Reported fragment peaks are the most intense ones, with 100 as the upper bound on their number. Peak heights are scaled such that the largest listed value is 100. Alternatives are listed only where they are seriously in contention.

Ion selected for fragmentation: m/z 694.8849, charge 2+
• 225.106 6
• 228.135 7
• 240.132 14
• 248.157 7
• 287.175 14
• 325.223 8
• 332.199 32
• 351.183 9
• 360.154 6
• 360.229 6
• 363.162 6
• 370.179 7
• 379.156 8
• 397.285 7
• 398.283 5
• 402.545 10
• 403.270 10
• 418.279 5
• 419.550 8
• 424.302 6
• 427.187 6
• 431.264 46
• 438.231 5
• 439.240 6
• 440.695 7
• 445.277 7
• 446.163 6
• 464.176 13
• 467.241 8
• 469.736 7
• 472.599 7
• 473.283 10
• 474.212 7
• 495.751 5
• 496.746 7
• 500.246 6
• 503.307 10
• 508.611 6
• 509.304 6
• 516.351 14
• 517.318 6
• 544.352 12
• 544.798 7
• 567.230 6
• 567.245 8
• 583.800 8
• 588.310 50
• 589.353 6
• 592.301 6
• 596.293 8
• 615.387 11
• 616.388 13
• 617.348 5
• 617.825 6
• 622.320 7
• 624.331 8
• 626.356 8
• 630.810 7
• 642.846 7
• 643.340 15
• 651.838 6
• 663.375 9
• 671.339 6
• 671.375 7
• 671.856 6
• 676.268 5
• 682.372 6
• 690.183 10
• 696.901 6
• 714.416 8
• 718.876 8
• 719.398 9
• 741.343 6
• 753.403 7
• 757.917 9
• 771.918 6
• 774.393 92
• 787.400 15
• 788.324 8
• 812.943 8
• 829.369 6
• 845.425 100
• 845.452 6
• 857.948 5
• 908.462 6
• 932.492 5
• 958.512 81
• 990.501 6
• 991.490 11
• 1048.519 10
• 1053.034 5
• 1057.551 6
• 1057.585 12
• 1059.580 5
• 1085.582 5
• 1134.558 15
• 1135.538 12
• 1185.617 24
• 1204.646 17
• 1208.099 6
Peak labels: 473.283: y4, 588.310: y5, 774.393: y6, 845.425: y7, 958.512: y8, 1057.585: y9, 1204.646: y10, 332.199: b3, 431.264: b4, 544.352: b5, 615.387: b6, 403.270: a4, 516.351: a5, 360.229: FVL internal
Peptide call: LAFVLAWDLANR, 99%
PTMs: none; Chemical formula: C66H101N17O16; Monoisotopic mass: 1387.7612 Da; Mass error: -4.3 ppm; Backbone bonds with an ion: 7 of 11; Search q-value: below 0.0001; Observed mass: 1387.755 Da

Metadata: Sample from Flavobacterium johnsoniae. Conditions of this sample: medium: CYE medium. Proteins were cut into peptides with trypsin. Note that the instrument was timsTOF Pro.